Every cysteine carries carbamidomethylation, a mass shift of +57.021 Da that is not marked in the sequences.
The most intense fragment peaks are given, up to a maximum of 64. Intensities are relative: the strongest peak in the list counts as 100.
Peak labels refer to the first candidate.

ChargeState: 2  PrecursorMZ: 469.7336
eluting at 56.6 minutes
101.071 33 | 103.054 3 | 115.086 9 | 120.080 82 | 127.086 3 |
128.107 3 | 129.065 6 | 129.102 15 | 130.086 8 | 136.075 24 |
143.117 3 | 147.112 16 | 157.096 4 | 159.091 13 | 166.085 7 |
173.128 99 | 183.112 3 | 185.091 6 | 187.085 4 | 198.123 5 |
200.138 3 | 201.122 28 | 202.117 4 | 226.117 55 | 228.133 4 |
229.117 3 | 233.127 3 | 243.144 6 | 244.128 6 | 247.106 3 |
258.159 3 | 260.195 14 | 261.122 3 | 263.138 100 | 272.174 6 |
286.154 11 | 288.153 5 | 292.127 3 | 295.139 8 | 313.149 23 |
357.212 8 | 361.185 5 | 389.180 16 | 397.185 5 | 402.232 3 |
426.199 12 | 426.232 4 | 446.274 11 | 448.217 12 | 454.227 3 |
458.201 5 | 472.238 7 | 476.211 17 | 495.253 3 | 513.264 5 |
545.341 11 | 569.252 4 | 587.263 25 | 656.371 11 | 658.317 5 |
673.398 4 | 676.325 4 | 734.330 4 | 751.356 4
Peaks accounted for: [(166.085, "y1"), (263.138, "y2"), (426.199, "y3"), (201.122, "b2"), (288.153, "b3"), (513.264, "b5"), (676.325, "b6"), (183.112, "b2-18"), (495.253, "b5-18"), (658.317, "b6-18"), (173.128, "a2"), (157.096, "SP-28 internal"), (185.091, "SP internal"), (198.123, "PQ-28 internal"), (226.117, "PQ internal"), (233.127, "YP-28 internal"), (261.122, "YP internal"), (292.127, "QY internal"), (295.139, "SPQ-18 internal"), (313.149, "SPQ internal"), (389.180, "PQY internal"), (426.232, "ISPQ internal"), (476.211, "SPQY internal"), (101.071, "immonium Q"), (120.080, "immonium F"), (136.075, "immonium Y")]
Interpretation: SISPQYPF
Chance of being right: 95%
Other possibilities: none
PTMs: none
Calculated monoisotopic mass: 937.4545 Da
Backbone bonds with an ion: 5 of 7
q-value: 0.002
Source protein: chitinase (LOC116307000, A0A6P8J0J2)
Observed mass: 937.453 Da
Stretches of unproven order: S1-I2, P4-Q5

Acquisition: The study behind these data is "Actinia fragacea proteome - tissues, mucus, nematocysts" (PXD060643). Sample origin: Actinia fragacea. The sample: extract: SDT buffer protein extract, trypsin digest. Proteins were subjected to digestion with trypsin. Note that the data were acquired on Q Exactive HF with HCD fragmentation.